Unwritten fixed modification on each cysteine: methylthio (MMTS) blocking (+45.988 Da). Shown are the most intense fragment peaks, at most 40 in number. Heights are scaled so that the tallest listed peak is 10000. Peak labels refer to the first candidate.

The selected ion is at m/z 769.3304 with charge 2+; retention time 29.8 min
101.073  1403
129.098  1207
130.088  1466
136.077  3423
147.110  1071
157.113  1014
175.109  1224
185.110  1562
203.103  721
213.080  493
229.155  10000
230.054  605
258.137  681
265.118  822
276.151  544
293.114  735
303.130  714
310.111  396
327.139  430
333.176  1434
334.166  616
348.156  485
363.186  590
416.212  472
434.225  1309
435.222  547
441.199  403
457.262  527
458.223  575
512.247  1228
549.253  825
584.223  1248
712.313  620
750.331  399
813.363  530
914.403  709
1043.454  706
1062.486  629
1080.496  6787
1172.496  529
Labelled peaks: immonium Y 136.08, y(1)-NH3 130.09, a(2) 175.11, y(5) 549.25, b(2) 203.10, y(8) 914.40, y(9) 1043.45, y(6) 712.31, y(3) 363.19, y(2) 276.15, y(7) 813.36, y(10) 1172.50, b(3)-H2O 348.16
Top candidate: TTYEETTYGESEK (99%)
Theoretical neutral mass: 1536.6468 Da
Mass error: -0.3 ppm
Intensity explained: 25%
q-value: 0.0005
Neutral mass: 1536.646 Da

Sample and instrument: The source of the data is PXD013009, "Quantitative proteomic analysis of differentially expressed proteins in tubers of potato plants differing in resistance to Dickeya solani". The origin of the sample is Solanum tuberosum. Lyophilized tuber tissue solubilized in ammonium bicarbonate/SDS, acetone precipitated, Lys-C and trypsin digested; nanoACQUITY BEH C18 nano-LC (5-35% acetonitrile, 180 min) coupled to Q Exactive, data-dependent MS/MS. Recorded for this sample: material: tuber tissue. Digestion was done with trypsin. The experiment used Q Exactive as its mass spectrometer.